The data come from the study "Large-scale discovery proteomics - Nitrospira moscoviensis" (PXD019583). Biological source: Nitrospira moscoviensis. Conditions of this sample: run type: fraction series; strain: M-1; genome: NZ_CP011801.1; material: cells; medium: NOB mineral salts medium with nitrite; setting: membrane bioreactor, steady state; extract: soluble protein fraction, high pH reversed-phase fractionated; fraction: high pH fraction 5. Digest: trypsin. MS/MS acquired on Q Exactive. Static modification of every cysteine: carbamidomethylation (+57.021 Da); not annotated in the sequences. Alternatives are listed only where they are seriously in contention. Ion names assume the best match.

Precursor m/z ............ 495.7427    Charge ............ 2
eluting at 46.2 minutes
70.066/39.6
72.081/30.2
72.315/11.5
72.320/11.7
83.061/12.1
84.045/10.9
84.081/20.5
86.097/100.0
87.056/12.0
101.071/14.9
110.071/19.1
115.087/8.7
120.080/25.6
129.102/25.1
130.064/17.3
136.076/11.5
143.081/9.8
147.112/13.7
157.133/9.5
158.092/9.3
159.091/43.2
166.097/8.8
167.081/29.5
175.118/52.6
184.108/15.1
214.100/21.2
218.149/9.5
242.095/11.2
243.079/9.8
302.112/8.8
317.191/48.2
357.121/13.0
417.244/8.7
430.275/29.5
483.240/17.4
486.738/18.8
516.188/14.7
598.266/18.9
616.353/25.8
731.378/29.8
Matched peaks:
ion	m/z
y1 +R	175.118
y3 +AA	317.191
y4 +I	430.275
y5 +W	616.353
y6 +D	731.378
y1-NH3	158.092
b2-H2O	242.095
b2-NH3	243.079
b3-H2O	357.121
a1	101.071
precursor-H2O^2	486.738
internal AA-CO	115.087
internal AA	143.081
internal DW	302.112
imm Q-NH3	84.045
imm L/I	86.097
imm W	159.091
Peptide call: QMDWIAAR
Reliability: 99%
Modified residues: none
Molecular formula: C43H67N13O12S
Calculated mass: 989.4753 Da
Matched intensity: 52%
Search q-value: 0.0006
Organism: Nitrospira moscoviensis
Neutral mass: 989.471 Da